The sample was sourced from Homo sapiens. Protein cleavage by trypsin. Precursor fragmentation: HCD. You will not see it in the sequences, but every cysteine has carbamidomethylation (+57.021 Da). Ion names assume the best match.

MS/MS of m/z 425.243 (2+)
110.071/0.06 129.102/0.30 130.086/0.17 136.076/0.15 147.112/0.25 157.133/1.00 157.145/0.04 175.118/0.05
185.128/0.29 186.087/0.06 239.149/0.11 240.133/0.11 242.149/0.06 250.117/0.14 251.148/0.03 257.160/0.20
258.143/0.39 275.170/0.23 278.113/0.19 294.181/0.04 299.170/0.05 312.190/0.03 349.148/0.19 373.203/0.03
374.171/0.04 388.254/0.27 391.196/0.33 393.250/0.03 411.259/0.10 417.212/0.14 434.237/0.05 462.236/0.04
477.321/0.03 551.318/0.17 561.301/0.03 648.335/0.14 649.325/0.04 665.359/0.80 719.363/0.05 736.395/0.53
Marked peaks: 147.112 (y1 +K); 275.170 (y2 +Q); 388.254 (y3 +L); 551.318 (y4 +Y); 665.359 (y5 +N); 736.395 (y6 +A); 185.128 (b2 +LA); 299.170 (b3 +N); 462.236 (b4 +Y); 129.102 (y1-H2O); 130.086 (y1-NH3); 257.160 (y2-H2O); 258.143 (y2-NH3); 648.335 (y5-NH3); 719.363 (y6-NH3); 157.133 (a2); 434.237 (a4); 186.087 (internal AN); 242.149 (internal LQ); 250.117 (internal NY-CO); 278.113 (internal NY); 349.148 (internal ANY); 391.196 (internal NYL); 136.076 (imm Y)
Match: LANYLQK
Probability correct: 99%
Protein match: Keratin, type I cytoskeletal 39 (KRT39, Q6A163) | Organism: Homo sapiens | Neutral mass: 848.471 Da | Order not fixed by the main ion series: none